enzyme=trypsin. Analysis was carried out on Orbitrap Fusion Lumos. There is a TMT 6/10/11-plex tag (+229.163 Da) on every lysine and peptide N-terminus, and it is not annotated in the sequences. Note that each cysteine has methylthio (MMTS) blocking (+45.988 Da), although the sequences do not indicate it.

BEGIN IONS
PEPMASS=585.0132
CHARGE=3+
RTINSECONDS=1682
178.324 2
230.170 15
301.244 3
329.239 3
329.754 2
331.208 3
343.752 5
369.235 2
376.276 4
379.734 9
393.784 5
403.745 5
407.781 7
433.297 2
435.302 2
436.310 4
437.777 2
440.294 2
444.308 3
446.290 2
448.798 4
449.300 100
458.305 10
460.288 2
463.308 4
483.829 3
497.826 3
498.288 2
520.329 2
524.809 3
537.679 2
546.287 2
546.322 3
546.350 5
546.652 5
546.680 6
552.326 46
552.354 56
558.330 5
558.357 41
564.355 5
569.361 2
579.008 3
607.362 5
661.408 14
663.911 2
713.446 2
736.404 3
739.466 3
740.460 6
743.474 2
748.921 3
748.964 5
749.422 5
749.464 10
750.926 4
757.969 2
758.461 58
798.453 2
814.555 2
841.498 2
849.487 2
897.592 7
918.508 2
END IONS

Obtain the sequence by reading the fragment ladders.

The 3+ precursor at m/z 585.0132 corresponds to a neutral mass of 1752.018 Da.

y series | from C-terminus | start H2O + H+ (19.018):
y1 376.276: +357.258 = K(+229.16)
y2 463.308: +87.032 = S
y3 564.355: +101.047 = T
y4 661.408: +97.053 = P
y5 758.461: +97.053 = P
Whole peptide (MH+) minus the last y ion: 994.56 = a gap, left open

Reading the b ions from the N-terminus, with a proton (1.007) as the start:
b1 329.239: +328.232 = V with the terminal +229.16
b3 814.555: +485.316 = a gap that could be K(+229.16) + Q

Given the precursor mass, the b ion at 814.555 and the y ion at 758.461 break bonds that are 181.02 apart: T(+79.97)

That gives V(485.316 Da)T[Phospho]PPTSK; these steps do not settle the rest.

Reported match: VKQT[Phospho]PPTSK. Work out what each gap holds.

485.316 = K[TMT6plex]Q (calculated 485.316)
Calculated mass 1752.016 Da; observed 1752.018 Da.

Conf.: confident, 99%
Identified fragments:
230.17 intact tag
301.24 a1
329.24 b1
331.21 y4(2+)
343.75 b2(2+)
376.28 y1
379.73 y5(2+)
407.78 b3(2+)
449.30 b4-H3PO4(2+)
463.31 y2
497.83 b5-H3PO4(2+)
498.29 b4(2+)
546.35 y3-H2O
552.35 precursor-H3PO4(3+)
564.36 y3
579.01 precursor-H2O(3+)
661.41 y4
663.91 y8-H3PO4(2+)
758.46 y5
814.56 b3
841.50 y6-H3PO4
897.59 b4-H3PO4